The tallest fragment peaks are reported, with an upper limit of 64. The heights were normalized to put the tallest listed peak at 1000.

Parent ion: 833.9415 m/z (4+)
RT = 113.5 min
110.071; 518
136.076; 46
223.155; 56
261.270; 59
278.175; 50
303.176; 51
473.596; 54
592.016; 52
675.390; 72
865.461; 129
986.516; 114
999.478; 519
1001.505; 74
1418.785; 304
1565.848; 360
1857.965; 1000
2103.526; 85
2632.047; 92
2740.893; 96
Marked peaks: 303.176 y2 +QR; 999.478 y8; 1418.785 b8; 1565.848 b9 +F; 1857.965 b11 +YE; 110.071 imm(H); 136.076 imm(Y)
Sequence: (tmt)-FNK(tmt)EQQNAFYEILHLPNLNEEQR, tentative, 60%

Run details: Species of origin: Mus musculus. The study asks how the Mediator kinases CDK8 and CDK19 control intestinal secretory cell differentiation. Mouse small intestinal organoids lacking both kinases were compared with wild-type organoids by phospho-proteomics, and Mediator and SWI/SNF interactors were identified by immunoprecipitation (MED1, MED12, ARID1A, IgG controls). The one deposited run is a TMT-multiplexed mix of conditions. The sample was digested using trypsin. The measurements were made on Orbitrap Exploris 480.